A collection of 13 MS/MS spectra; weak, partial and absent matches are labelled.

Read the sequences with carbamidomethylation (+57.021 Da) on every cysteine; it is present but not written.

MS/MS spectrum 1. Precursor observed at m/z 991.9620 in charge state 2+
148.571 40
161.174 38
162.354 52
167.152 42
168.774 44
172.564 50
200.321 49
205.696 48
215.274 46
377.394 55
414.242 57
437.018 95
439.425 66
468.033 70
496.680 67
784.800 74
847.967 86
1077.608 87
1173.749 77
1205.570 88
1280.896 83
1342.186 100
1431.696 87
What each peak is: 1205.570 = b11+, 1431.696 = y14+
What it could be:
1) DWYSILGADPSANMSDLK (prob. 0.60)

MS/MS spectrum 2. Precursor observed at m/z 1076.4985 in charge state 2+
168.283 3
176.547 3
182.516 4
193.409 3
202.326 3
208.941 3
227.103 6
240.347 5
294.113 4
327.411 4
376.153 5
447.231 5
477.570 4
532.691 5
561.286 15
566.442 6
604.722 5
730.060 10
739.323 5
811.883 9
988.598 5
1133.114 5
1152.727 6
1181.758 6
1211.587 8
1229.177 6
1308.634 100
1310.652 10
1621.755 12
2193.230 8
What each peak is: 1308.634 = y14+, 1621.755 = y17+, 1211.587 = y13+, 227.103 = int. PE, 739.323 = b8-H2O+, 447.231 = y4+
What it could be:
1) ASVASDPESPPGGNEPAAASGQR (prob. 0.60)

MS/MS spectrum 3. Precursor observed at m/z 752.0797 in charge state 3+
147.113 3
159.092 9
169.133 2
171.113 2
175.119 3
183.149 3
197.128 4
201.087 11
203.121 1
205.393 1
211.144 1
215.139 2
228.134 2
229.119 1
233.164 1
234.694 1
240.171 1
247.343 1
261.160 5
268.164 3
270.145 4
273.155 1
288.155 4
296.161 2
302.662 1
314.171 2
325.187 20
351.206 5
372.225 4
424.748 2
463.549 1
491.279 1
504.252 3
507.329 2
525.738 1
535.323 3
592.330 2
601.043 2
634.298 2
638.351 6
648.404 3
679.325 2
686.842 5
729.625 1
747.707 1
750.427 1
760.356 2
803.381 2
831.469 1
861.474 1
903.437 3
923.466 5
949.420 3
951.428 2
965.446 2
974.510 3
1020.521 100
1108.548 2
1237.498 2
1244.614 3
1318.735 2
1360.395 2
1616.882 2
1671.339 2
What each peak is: 1020.521 = y10+, 325.187 = int. PVQ, 201.087 = b2+, 638.351 = b6+, 923.466 = y9+, 197.128 = int. PV, 288.155 = y6-NH3++, 648.404 = int. PVQPIL, 147.113 = y1+, 535.323 = int. PVQPI, 183.149 = int. IP-CO, 314.171 = b3+, 296.161 = b3-H2O+, 228.134 = int. VQ, 592.330 = y6+, 169.133 = int. PV-CO, 1616.882 = y16+, 831.469 = b8-NH3+, 491.279 = y5+, 211.144 = int. IP
What it could be:
1) EAIPVQPILSSVPTTETSTGVK (prob. 0.90)

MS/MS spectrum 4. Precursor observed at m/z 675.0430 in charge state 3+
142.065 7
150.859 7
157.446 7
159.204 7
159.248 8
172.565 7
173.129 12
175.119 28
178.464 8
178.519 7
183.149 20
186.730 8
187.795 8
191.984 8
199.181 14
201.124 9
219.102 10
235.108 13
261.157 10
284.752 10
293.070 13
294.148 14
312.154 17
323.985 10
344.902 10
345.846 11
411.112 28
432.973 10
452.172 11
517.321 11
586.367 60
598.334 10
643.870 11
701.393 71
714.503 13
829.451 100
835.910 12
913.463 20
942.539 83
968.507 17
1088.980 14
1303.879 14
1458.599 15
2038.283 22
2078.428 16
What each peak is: 829.451 = y7+, 942.539 = y8+, 701.393 = y6+, 586.367 = y5+, 175.119 = y1+, 312.154 = int. PVD, 968.507 = b9+, 173.129 = a2+, 201.124 = b2+
What it could be:
1) ISVQTPVDQLLQDGLQLR (prob. 0.90)

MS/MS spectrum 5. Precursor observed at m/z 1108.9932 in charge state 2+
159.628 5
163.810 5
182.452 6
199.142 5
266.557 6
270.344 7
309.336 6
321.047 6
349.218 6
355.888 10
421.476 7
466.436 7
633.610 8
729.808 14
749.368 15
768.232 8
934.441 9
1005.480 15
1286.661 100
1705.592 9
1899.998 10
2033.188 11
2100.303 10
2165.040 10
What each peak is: 1286.661 = y13+, 1005.480 = y10+, 749.368 = y7+, 934.441 = y9+
What it could be:
1) AEEDEENNPALANASSALEDK (prob. 0.60)

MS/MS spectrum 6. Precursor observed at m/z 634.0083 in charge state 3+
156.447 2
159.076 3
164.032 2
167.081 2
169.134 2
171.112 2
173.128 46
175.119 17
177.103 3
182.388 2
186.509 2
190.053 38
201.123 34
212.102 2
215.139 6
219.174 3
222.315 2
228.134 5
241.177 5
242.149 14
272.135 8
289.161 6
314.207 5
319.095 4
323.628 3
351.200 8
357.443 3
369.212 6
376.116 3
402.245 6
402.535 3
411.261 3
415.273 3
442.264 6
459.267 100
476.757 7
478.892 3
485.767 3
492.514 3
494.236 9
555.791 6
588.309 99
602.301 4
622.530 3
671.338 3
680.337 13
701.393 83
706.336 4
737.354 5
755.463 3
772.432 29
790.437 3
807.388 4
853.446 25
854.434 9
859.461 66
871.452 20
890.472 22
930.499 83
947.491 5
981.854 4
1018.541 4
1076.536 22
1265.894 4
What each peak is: 459.267 = y4+, 588.309 = y5+, 701.393 = y6+, 930.499 = y9+, 859.461 = y8+, 173.128 = a2+, 201.123 = b2+, 772.432 = y7+, 853.446 = b8-H2O+, 871.452 = b8+, 175.119 = y1+, 242.149 = int. LQ, 272.135 = y2-NH3+, 351.200 = y6++, 289.161 = y2+, 402.245 = y3+, 442.264 = b4+, 314.207 = b3+, 228.134 = int. IN, 159.076 = int. AS, 171.112 = int. VA
What it could be:
1) TVLQIDNSVASALEGINR (prob. 0.99)

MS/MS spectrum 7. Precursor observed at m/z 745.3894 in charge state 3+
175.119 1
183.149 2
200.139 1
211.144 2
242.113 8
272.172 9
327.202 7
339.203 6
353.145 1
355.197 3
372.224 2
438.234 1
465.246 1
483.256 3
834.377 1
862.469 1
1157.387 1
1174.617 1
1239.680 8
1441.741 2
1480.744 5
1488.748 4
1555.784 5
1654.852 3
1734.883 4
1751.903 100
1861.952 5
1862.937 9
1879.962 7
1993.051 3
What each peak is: 1751.903 = y16+, 272.172 = y2+, 1862.937 = y17-NH3+, 242.113 = b3+, 1239.680 = y11+, 327.202 = a4+, 1879.962 = y17+, 339.203 = int. PLQ, 1861.952 = y17-H2O+, 1555.784 = y14+, 1734.883 = y16-NH3+, 355.197 = b4+, 1993.051 = y18+, 483.256 = b5+, 1654.852 = y15+, 183.149 = int. PL-CO, 1441.741 = y13+, 211.144 = int. PL, 465.246 = b5-H2O+, 175.119 = y1+
What it could be:
1) SGPLQPVNSDSALNSRPLEPR (prob. 0.90)

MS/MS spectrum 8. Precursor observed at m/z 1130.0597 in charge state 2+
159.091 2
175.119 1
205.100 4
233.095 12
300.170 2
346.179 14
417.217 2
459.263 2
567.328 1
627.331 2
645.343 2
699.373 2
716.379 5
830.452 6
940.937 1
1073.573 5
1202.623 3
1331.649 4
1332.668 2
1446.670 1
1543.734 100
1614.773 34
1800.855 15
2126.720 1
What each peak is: 1543.734 = y13+, 1614.773 = y14+, 1800.855 = y15+, 346.179 = b3+, 233.095 = b2+, 830.452 = y6+, 1073.573 = y9+, 716.379 = b6+, 205.100 = a2+, 1331.649 = y11+, 1202.623 = y10+, 300.170 = int. LW, 459.263 = b4+, 627.331 = b5-H2O+, 645.343 = b5+, 159.091 = immonium W, 175.119 = y1+
What it could be:
1) TMILWAPDEESGVWLEQVR (prob. 0.99)

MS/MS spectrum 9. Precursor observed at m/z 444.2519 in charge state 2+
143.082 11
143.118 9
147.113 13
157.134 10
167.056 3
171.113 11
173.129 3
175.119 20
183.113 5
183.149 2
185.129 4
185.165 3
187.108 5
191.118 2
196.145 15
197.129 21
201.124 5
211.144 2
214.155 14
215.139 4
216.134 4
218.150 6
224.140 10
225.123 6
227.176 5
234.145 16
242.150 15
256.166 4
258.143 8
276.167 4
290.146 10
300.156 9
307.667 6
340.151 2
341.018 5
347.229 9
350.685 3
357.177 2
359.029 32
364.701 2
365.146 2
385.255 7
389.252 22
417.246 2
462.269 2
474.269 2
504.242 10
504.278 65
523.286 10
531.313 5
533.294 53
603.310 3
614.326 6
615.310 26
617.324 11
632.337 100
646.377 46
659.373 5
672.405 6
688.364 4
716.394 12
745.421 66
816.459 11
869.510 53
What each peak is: 632.337 = y5+, 745.421 = y6+, 504.278 = y4+, 615.310 = y5-NH3+, 389.252 = y3+, 197.129 = int. LT-H2O, 175.119 = y1+, 242.150 = int. LQ, 214.155 = int. LQ-CO, 143.082 = b2+, 816.459 = y7+, 157.134 = int. AL-CO, 614.326 = y5-H2O+, 307.667 = y5-H2O++, 256.166 = b3+, 185.129 = int. AL, 276.167 = y2+, 215.139 = int. LT, 364.701 = y6-NH3++, 357.177 = int. LQD
What it could be:
1) AALQDLTR (prob. 0.99)

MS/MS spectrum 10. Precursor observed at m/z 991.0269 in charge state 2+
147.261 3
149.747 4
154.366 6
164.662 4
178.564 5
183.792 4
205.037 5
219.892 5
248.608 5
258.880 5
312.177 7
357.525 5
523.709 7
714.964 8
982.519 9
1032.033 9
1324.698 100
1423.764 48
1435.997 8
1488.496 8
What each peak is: 1324.698 = y11+, 1423.764 = y12+, 982.519 = precursor-NH3++, 312.177 = y2+
What it could be:
1) TATNGLVTLDNTNLQIHR (prob. 0.60)

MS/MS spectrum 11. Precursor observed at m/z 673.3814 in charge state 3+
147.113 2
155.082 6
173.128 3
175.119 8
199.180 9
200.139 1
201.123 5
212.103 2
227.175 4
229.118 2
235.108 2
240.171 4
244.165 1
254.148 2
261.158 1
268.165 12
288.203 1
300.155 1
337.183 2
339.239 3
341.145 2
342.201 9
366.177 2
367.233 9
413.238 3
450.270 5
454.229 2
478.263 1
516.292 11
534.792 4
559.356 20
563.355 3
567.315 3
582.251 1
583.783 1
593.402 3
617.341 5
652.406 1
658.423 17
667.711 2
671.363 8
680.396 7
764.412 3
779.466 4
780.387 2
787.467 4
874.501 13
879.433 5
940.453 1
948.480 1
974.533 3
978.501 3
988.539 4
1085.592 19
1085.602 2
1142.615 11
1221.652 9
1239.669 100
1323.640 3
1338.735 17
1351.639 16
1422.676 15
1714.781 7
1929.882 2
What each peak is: 1239.669 = y12+, 559.356 = y5+, 1085.592 = y10+, 1338.735 = y13+, 658.423 = y6+, 874.501 = y8+, 268.165 = int. PGI, 1142.615 = y11+, 342.201 = b3+, 1221.652 = y12-H2O+, 199.180 = a2+, 367.233 = int. PGIV, 175.119 = y1+, 680.396 = b7+, 155.082 = int. PG, 201.123 = int. LD-CO, 779.466 = b8+, 534.792 = y10-NH3++, 988.539 = y9+, 227.175 = b2+, 787.467 = y7+, 413.238 = b4+, 567.315 = b6+, 212.103 = int. PN, 366.177 = int. PGPN, 341.145 = int. DAPG, 667.711 = precursor-NH3+++, 254.148 = int. VPG, 229.118 = int. LD, 288.203 = y2+, 652.406 = a7+, 582.251 = int. PGPNSE, 300.155 = int. LDA
What it could be:
1) LLDAPGIVPGPNSEVGTILR (prob. 0.99)

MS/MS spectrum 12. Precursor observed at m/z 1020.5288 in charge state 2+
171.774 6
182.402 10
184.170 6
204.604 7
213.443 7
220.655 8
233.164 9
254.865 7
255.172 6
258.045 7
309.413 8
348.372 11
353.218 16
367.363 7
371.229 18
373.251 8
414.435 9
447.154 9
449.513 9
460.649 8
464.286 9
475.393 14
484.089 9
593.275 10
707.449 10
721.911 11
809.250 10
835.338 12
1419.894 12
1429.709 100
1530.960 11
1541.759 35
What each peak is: 1541.759 = y14+, 371.229 = b4+, 353.218 = b4-H2O+
What it could be:
1) VVATKQGNAVTLGDYYQGR (prob. 0.60)

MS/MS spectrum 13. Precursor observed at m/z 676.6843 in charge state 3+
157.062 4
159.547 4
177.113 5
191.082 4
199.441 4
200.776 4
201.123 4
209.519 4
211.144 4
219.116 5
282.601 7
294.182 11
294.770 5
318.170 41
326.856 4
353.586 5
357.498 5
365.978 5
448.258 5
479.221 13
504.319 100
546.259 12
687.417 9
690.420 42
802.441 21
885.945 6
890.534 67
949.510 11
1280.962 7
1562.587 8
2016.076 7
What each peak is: 504.319 = y4+, 890.534 = y8+, 690.420 = y6+, 546.259 = b5+, 294.182 = y2+, 219.116 = a2+, 211.144 = int. PI, 201.123 = int. SI
What it could be:
1) M[Oxidation]VADLVENSYSISVPIFK (prob. 0.90)

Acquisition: The sample was taken from Mus musculus. Enzyme used for proteolysis: trypsin. Data acquired on Q Exactive HF. Processing: isotope clusters collapsed and converted to charge 1; other peaks left as measured.